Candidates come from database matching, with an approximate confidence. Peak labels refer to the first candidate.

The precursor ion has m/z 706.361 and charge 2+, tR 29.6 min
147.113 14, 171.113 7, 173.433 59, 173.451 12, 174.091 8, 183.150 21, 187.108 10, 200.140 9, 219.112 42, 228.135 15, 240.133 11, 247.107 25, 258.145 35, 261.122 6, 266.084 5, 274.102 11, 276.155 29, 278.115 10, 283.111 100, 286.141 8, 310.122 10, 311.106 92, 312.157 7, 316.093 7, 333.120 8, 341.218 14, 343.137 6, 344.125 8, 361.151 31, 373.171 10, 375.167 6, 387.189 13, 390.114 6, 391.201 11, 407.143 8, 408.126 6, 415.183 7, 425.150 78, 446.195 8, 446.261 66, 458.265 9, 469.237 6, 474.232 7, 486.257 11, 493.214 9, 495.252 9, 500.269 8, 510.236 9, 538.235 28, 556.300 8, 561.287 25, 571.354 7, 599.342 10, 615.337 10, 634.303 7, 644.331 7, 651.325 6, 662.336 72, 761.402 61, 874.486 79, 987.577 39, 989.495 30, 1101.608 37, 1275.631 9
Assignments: a2 (283.11); b2 (311.11); y8 (874.49); b3 (425.15); y6 (662.34); y4 (446.26); y7 (761.40); y9 (987.58); y10 (1101.61); y2-H2O (258.15); b3-CH4SO (361.15); y2 (276.16); b4 (538.24); y5 (561.29); b2-CH4SO (247.11); internal-NI (228.14); internal-NIL (341.22); y1 (147.11); internal-TDGI (387.19); internal-TDG (274.10); internal-VTDG (373.17); internal-YN (278.12); internal-NI-CO (200.14); a4 (510.24); internal-DGI (286.14); internal-DGIE (415.18); b4-CH4SO (474.23); internal-GI (171.11); b3-NH3 (408.13)
Proposed peptide: M[Oxidation]YNILVTDGIEK (prob. 0.99)
Modified residues: oxidation on M1; Formula: C62H102N14O21S; Monoisotopic mass: 1410.7065 Da; Matched intensity: 70%; Cleavages seen: 9 of 11; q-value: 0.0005; Measured neutral mass: 1410.707 Da; Residues the ladder does not order: M1-Y2, G9-I10

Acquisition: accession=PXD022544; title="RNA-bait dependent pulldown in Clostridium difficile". Sample source (organism): Clostridioides difficile 630. Protein cleavage by trypsin. Precursors were fragmented using HCD; instrument: Orbitrap Fusion.